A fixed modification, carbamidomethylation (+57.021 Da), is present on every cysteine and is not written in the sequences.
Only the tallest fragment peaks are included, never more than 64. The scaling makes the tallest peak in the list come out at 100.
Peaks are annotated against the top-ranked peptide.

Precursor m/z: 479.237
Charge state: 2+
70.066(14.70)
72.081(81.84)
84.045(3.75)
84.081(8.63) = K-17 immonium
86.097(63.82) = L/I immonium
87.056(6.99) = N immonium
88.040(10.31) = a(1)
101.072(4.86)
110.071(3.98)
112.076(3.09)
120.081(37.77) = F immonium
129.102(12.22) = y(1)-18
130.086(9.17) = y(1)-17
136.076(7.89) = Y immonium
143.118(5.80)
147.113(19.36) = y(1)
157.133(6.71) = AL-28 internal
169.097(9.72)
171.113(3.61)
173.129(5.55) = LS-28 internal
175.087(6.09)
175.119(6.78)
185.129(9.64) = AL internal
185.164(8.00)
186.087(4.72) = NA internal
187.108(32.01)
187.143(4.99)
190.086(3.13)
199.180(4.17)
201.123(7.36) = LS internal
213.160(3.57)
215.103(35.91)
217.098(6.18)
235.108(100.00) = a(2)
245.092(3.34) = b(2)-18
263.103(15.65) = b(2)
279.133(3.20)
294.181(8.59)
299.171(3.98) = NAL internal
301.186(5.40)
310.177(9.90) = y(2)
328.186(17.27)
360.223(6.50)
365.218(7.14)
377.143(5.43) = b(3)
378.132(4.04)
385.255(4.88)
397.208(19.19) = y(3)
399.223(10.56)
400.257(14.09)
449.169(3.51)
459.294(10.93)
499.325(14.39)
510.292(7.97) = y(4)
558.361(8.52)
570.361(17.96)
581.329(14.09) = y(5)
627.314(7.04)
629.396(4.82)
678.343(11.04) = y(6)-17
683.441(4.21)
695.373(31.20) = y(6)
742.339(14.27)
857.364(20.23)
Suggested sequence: DFNALSYK - 0.99
Modified residues: none
Calculated mass: 956.4603 Da
Backbone bonds with an ion: 6 of 7
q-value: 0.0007
Stretches of unproven order: D1-F2

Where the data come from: The sample under study is from Arabidopsis thaliana. enzyme=trypsin. The spectra were recorded on Q Exactive HF. Note that fragments of known charge are reported as if singly charged.